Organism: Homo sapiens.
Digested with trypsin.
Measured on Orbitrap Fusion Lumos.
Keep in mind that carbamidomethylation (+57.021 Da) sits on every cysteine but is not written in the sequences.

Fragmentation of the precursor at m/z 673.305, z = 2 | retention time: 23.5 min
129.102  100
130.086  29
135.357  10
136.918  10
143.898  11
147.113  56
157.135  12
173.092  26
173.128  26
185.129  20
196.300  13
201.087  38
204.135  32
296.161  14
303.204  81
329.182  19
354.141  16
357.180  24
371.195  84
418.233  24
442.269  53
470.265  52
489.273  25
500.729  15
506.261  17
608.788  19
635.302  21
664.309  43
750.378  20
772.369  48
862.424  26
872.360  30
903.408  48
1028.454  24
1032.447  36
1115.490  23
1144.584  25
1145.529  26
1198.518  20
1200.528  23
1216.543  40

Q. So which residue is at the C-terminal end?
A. K = lysine.

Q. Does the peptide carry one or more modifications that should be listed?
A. Nope.

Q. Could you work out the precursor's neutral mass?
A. 1344.595 Da. Working: subtract the proton mass 1.00728 from the m/z, then multiply by 2.

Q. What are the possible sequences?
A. EAIEMHENGSTK
Confidence in the match: 0.99
Close rivals: none found

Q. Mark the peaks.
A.
y1-18 129.10
y1-17 130.09
y1 147.11
a2 173.09
b2 201.09
b3-18 296.16
y5 506.26
y11^2 608.79
y6 635.30
prec-18^2 664.31
y7 772.37
y8 903.41
y9 1032.45
y10 1145.53
y11 1216.54